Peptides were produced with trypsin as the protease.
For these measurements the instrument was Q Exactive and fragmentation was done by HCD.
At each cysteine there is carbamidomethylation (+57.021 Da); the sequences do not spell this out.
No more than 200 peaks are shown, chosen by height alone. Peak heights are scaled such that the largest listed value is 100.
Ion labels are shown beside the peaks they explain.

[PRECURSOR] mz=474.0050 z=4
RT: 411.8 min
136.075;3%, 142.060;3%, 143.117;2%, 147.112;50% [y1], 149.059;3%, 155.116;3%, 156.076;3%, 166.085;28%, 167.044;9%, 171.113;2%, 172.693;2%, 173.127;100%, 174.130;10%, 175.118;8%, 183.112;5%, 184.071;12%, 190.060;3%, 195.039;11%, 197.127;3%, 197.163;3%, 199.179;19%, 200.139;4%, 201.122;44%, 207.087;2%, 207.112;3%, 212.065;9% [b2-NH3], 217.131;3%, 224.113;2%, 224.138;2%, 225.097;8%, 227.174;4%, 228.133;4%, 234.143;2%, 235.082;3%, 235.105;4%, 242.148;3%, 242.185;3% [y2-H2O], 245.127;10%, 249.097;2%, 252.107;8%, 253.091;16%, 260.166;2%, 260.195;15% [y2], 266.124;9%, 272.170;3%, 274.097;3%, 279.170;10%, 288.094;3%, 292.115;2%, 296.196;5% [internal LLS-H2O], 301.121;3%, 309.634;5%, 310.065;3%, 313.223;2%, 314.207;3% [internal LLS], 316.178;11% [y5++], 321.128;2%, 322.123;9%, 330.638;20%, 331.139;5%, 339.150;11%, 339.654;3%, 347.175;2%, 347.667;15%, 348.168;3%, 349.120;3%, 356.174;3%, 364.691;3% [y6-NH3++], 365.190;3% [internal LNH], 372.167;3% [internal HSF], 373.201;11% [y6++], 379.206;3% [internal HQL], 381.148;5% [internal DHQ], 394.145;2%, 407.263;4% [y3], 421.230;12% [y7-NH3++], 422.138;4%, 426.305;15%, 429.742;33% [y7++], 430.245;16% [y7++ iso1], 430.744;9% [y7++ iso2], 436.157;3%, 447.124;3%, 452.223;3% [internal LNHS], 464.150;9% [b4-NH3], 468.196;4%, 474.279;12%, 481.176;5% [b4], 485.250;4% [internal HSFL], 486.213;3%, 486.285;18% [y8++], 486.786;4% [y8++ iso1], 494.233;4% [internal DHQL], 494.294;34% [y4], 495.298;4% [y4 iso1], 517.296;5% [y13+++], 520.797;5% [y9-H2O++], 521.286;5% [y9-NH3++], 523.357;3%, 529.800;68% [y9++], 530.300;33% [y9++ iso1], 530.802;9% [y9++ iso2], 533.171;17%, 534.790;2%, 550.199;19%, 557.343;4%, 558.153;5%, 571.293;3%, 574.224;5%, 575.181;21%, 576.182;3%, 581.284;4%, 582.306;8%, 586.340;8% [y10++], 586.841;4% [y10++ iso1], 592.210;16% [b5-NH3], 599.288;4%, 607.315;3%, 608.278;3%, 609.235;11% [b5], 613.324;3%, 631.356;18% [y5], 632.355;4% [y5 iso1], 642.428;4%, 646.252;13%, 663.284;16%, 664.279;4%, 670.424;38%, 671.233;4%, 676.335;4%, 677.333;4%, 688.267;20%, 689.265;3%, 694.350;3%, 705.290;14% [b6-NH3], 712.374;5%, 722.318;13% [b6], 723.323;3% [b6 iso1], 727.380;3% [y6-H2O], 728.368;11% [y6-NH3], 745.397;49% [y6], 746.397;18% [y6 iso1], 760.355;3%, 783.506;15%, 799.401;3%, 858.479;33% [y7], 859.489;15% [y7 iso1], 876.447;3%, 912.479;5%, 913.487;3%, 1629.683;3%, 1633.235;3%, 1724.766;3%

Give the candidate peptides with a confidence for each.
{"NNDHQLLSLLNHSFLK": "near certain"}

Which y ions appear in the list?
y1, y2, y3, y4, y5, y6, y7, y8, y9, y10 and y13.